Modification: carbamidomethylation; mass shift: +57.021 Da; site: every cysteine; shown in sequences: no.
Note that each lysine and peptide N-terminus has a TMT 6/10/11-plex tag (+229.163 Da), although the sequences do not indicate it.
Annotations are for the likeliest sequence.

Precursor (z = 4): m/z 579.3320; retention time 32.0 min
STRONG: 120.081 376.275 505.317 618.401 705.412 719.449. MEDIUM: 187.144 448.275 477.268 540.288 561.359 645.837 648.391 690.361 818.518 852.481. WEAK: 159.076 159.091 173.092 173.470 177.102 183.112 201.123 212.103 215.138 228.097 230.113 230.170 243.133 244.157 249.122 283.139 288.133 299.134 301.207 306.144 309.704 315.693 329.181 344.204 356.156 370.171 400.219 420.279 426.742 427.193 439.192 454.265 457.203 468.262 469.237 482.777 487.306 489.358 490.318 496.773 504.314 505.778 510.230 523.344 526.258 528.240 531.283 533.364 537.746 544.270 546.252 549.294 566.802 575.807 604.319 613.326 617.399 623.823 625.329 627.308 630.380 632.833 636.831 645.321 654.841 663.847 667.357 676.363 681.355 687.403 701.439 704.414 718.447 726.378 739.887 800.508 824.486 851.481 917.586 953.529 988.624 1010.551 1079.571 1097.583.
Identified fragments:
376.28	y1
505.32	y2
618.40	y3
309.70	y3^2
719.45	y4
818.52	y5
917.59	y6
988.62	y7
301.21	b1
448.28	b2
561.36	b3
648.39	b4
705.41	b5
852.48	b6
953.53	b7
1010.55	b8
1097.58	b9
487.31	y2-H2O
244.16	y2-H2O^2
701.44	y4-H2O
800.51	y5-H2O
630.38	b4-H2O
687.40	b5-H2O
1079.57	b9-H2O
420.28	a2
533.36	a3
824.49	a6
159.08	internal-TG
173.09	internal-TA
183.11	internal-IS-H2O
187.14	internal-TL-CO
201.12	internal-IS
212.10	internal-AGT-H2O
215.14	internal-TL
230.11	internal-AGT
243.13	internal-LE
249.12	internal-FT
288.13	internal-GFT-H2O
306.14	internal-GFT
329.18	internal-GTAV
120.08	imm. F
230.17	cleaved tag
Ranked matches:
1) AFISGFTGSAGTAVVTLEK: almost certain, 99%
Modifications: only the fixed ones; Molecular formula: C100[13C]8H174N22[15N]2O31; Monoisotopic mass: 2313.2986 Da; Error: +0.1 ppm; Backbone bonds with an ion: 16 of 18; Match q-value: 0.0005; Protein's organism: Chaetomium thermophilum; Observed mass: 2313.299 Da; Order not fixed by the main ion series: A10-T12

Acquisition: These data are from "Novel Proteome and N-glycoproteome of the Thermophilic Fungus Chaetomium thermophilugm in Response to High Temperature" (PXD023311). This sample is of Thermochaetoides thermophila origin. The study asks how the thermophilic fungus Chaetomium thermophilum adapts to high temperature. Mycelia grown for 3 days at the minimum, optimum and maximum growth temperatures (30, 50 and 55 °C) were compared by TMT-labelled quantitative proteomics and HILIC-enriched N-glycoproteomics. Conditions of this sample: strain: CGMCC 3.17990; material: mycelium; medium: CCM medium; time: 3 days growth; temperature: 30, 50 and 55 °C mixed in one TMT set; fraction: 5. For digestion, trypsin was used. For these measurements the instrument was Q Exactive Plus and fragmentation was done by HCD.